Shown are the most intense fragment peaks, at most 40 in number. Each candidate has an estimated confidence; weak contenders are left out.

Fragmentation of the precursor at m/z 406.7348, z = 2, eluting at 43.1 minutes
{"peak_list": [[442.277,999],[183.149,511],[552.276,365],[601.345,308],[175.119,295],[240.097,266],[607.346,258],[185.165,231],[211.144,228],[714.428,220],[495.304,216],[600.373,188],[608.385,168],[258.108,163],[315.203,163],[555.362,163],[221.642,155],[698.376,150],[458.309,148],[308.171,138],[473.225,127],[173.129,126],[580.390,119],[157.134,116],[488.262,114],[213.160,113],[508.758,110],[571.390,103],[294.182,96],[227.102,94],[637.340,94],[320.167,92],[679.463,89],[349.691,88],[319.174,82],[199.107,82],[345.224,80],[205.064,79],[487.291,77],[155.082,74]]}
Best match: EQIPLGR
Confidence: 0.98
Modifications: none | Chemical formula: C35H61N11O11 | Backbone bonds with an ion: 4 of 6 | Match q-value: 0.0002 | Taxon: Aquifex aeolicus | Measured neutral mass: 811.455 Da
Peaks accounted for:
175.119 → y1
221.642 → y4(2+)
240.097 → b2-H2O
258.108 → b2
345.224 → y3
442.277 → y4
555.362 → y5

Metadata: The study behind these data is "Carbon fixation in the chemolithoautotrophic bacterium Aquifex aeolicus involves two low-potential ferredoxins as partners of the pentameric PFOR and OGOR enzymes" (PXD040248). The biological source of the sample is Aquifex aeolicus. Conditions of this sample: strain: VF5; material: cells; medium: SME mineral medium with thiosulfate under H2/CO2; time: late exponential phase; extract: total protein extract (5% SDS), S-Trap digestion. The enzyme used for digestion was trypsin. The fragmentation method was HCD, and the measurements were made on Q Exactive.